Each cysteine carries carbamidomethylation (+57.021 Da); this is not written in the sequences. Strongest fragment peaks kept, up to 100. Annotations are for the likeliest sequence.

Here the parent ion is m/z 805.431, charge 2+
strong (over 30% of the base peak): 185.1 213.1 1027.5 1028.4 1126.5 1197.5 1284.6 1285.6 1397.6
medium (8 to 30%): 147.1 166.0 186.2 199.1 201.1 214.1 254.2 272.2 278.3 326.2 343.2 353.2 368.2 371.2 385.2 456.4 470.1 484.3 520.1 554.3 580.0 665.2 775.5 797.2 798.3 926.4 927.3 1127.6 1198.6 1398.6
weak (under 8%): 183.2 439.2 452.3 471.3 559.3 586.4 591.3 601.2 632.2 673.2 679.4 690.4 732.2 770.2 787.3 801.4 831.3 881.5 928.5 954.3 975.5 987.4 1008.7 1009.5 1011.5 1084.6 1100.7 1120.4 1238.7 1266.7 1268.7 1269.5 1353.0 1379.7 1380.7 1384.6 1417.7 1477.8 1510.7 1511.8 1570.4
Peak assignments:
mz,ion
147.1,y1
185.1,a2
213.1,b2
278.3,y2
326.2,b3
385.2,a4
456.4,a5
484.3,b5
554.3,y4
690.4,y12-18^2
926.4,y7
927.3,y7 M+1
1009.5,y8-18
1027.5,y8
1028.4,y8 M+1
1126.5,y9
1127.6,y9 M+1
1197.5,y10
1198.6,y10 M+1
1266.7,y11-18
1284.6,y11
1285.6,y11 M+1
1379.7,y12-18
1397.6,y12
1398.6,y12 M+1
1510.7,y13
1511.8,y13 M+1
Peptide matches: {"VLLSAVTENT[Formyl]YLMK": "90%"}
PTMs: formylation on T10 | Molecular formula: C72H120N16O23S | Matched intensity: 67% | Bonds covered: 10 of 13 | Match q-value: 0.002 | Taxon: Danio rerio

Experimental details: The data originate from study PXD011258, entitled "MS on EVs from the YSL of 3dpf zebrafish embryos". The sample material stems from Danio rerio. Conditions of this sample: material: extracellular vesicles. Digestion protease: trypsin. MS instrument: LTQ Orbitrap | fragmentation: HCD. Fragment tolerance: 0.5 m/z.